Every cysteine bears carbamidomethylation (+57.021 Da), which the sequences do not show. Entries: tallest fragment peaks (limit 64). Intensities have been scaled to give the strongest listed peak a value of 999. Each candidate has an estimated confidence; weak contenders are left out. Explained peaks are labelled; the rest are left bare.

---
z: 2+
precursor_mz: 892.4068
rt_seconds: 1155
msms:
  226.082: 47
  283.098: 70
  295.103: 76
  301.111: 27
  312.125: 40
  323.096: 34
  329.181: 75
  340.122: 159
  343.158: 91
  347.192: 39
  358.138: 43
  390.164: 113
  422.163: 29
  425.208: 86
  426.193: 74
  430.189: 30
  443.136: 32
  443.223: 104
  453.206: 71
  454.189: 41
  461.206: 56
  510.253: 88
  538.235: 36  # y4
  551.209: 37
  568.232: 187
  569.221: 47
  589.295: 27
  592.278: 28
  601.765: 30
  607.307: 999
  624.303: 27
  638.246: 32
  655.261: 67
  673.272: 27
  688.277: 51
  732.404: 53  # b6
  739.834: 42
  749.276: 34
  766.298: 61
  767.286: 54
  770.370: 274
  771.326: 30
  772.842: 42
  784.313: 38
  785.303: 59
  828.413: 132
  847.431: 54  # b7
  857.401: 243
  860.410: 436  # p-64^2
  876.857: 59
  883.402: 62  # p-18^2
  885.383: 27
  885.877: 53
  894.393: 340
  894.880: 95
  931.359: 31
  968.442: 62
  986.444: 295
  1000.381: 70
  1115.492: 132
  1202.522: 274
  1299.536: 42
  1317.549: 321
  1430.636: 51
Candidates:
1. RVFITDDFHDM[+15.9949]M[+15.9949]PK 0.60
Measured neutral mass: 1782.799 Da

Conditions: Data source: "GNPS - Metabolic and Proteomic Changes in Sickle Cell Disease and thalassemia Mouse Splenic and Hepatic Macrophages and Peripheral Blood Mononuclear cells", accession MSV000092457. The sample was sourced from Mus musculus. Sample conditions: material: spleen macrophages; health: beta-thalassemia; genotype: Hbbth3/+ (heterozygous beta1/beta2 globin deletion). Enzyme used for proteolysis: trypsin. Note that the instrument was timsTOF Pro 2.